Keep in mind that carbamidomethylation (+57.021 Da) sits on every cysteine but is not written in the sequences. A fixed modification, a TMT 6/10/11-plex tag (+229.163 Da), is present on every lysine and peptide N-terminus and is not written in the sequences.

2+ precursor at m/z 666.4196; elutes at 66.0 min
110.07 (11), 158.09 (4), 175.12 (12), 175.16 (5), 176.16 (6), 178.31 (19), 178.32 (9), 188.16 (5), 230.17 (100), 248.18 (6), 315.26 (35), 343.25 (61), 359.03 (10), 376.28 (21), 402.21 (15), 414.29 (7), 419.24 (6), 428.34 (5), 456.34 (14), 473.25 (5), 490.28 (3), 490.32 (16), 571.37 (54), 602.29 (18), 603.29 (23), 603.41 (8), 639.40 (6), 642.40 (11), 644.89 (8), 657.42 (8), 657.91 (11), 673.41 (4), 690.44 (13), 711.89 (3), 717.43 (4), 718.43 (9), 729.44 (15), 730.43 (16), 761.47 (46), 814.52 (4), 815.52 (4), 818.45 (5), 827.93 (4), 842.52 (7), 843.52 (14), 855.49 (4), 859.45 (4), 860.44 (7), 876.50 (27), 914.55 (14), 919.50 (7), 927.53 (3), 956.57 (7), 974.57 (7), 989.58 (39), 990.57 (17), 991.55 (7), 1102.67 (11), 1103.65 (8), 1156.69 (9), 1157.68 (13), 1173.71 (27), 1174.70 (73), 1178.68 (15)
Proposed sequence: ILDASLNK
ID confidence: 99%
Could also be: none found
Modifications: only the fixed ones
Monoisotopic mass: 1330.8226 Da
Explained intensity: 53%
Bonds covered: 7 of 7
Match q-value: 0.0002
Neutral mass: 1330.825 Da
Order not fixed by the main ion series: none
Ions assigned: y(1) at 376.28, y(2) at 490.32, y(3) at 603.41, y(4) at 690.44, y(5) at 761.47, y(6) at 876.50, y(7) at 989.58, b(1) at 343.25, b(2) at 456.34, b(3) at 571.37, b(4) at 642.40, b(5) at 729.44, b(6) at 842.52, b(7) at 956.57, y(4)-NH3 at 673.41, a(1) at 315.26, a(2) at 428.34, a(6) at 814.52, precursor-H2O 2+ at 657.42, precursor-NH3 2+ at 657.91, intact tag at 230.17, a(6) M+1 at 815.52

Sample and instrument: Taxon: Arabidopsis thaliana. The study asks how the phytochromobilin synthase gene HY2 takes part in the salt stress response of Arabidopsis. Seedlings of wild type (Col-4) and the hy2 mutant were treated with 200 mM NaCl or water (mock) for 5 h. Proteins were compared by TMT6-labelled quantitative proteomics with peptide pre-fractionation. Protease: trypsin. Acquisition details: instrument Orbitrap Fusion Lumos, fragmentation HCD.